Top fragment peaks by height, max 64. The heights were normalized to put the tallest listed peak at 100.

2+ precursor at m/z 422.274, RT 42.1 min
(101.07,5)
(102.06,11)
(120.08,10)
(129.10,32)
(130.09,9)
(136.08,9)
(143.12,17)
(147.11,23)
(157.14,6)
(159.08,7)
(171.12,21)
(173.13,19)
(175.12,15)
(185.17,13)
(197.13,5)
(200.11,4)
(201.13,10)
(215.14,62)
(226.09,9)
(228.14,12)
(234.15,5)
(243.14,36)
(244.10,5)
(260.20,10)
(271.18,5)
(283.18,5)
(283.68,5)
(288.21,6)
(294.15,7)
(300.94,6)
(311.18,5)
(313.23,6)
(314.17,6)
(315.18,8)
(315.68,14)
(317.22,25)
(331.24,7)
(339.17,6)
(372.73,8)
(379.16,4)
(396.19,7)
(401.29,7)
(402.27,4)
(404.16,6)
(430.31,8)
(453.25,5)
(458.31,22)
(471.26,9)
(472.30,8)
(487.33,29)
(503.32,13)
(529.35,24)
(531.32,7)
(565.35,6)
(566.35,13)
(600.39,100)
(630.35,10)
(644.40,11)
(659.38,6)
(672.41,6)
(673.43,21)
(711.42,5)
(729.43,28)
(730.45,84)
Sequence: IGGITAALK
Assignment confidence: almost certain
Modified residues: none | Theoretical neutral mass: 842.5226 Da | Share of listed intensity explained: 28% | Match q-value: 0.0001 | Measured neutral mass: 842.533 Da | Stretches of unproven order: none
What each peak is:
| m/z | ion |
|---|---|
| 730.45 | y8 |
| 129.10 | y1-H2O |
| 147.11 | y1 |
| 171.12 | b2 |
| 673.43 | y7 |
| 143.12 | a2 |
| 503.32 | y5 |
| 228.14 | b3 |
| 260.20 | y2 |
| 130.09 | y1-NH3 |
| 331.24 | y3 |
| 313.23 | y3-H2O |
| 402.27 | y4 |
Likely also present: LEAAGLIR/2 at m/z 421.76, with y1 175.12, b2 243.14, y2 288.21, b3 314.17, y3 401.29, y4 458.31, y5 529.35, y6 600.39, y7 729.43

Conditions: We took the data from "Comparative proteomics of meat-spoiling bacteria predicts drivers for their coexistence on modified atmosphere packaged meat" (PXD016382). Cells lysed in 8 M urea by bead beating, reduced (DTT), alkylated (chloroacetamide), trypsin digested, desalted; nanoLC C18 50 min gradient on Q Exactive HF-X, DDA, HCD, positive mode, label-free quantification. The sample: material: bacterial cells; medium: meat simulation medium; time: exponential growth phase. The sample was digested using trypsin. The measurements used Q Exactive HF-X as the mass spectrometer and HCD for fragmentation.